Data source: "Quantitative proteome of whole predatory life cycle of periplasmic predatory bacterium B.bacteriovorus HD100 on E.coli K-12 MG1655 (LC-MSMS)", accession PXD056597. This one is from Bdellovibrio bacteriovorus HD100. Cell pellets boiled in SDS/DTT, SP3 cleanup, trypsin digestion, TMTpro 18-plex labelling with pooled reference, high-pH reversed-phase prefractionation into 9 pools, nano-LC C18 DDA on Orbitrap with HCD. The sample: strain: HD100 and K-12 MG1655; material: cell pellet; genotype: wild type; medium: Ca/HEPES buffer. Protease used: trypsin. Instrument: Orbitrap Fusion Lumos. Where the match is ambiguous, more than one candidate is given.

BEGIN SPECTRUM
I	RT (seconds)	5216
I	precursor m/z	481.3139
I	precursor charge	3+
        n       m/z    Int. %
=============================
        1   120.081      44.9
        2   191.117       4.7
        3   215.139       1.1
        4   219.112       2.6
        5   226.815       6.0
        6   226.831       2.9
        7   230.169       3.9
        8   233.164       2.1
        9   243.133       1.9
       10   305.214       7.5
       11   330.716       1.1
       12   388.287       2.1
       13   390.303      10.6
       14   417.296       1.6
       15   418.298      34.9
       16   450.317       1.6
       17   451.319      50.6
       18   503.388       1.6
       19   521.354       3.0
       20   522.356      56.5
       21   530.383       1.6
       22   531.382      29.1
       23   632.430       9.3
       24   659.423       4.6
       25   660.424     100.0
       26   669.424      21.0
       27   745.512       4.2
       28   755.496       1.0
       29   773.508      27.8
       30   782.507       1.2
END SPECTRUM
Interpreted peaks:
y_1 +K(+304.21): 451.319
y_2 +A: 522.356
y_3 +F: 669.424
y_4 +I: 782.507
b_1 +(+304.21)-I: 418.298
b_2 +I: 531.382
b_3 +E: 660.424
b_4 +I: 773.508
b_4-H2O: 755.496
a_1: 390.303
a_2: 503.388
a_3: 632.430
a_4: 745.512
internal FA-CO: 191.117
internal IE-CO: 215.139
internal FA: 219.112
internal IE: 243.133
immonium F: 120.081
intact tag: 305.214
Interpretation: (+304.21)-IIEIFAK(+304.21) (confidence 99%)
Modified residues: a TMTpro tag on the N-terminus and a TMTpro tag on K7
Formula: C57[13C]14H118N10[15N]4O16
Theoretical neutral mass: 1440.9201 Da
Precursor mass error: -0.2 ppm
Intensity explained: 93%
Backbone bonds with an ion: 6 of 6
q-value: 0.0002
Species: Bdellovibrio bacteriovorus
Order not fixed by the main ion series: none